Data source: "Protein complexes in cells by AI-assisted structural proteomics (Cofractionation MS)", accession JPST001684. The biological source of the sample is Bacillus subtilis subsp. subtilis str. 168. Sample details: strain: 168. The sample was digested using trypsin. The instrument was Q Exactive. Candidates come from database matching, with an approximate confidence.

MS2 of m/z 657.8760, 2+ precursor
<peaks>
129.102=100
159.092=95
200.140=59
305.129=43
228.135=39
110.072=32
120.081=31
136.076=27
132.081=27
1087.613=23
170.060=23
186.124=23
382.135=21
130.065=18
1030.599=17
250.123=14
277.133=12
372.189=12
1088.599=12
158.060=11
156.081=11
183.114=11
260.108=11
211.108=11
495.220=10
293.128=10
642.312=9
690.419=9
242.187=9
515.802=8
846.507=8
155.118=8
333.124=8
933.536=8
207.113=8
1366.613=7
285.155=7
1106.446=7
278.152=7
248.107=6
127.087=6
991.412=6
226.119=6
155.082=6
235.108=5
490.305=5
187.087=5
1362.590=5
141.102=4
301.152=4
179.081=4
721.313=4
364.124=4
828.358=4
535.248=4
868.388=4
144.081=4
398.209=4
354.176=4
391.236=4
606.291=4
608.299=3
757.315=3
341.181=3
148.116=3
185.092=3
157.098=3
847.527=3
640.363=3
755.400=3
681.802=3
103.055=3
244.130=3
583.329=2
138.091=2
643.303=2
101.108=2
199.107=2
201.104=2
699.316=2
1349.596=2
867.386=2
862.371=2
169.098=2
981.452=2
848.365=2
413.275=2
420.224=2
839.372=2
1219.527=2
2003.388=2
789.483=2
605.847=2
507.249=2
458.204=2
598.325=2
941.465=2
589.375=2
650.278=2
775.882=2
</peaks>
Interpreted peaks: 101.11 (K immonium), 129.10 (y1-H2O), 200.14 (a2), 211.11 (b2-NH3), 226.12 (int SGV-H2O), 228.14 (b2), 244.13 (int SGV), 278.15 (y2), 285.16 (b3), 341.18 (int PSGV), 391.24 (y3), 413.28 (int TVVI), 490.31 (y4), 515.80 (y10 2+), 589.38 (y5), 608.30 (b7-NH3), 690.42 (y6), 789.48 (y7), 846.51 (y8), 933.54 (y9), 1030.60 (y10), 1087.61 (y11)
Assignment: NLGPSGVTVVIMK (prob. 0.99)
Modified residues: none; Chemical formula: C58H103N15O17S; Error: -0.2 ppm; Share of listed intensity explained: 33%; Bond coverage: 10 of 12; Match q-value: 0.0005; Source protein: Phosphoserine aminotransferase (serC, P80862); Position in protein: 195-207; Taxon: Bacillus subtilis; Precursor neutral mass: 1313.737 Da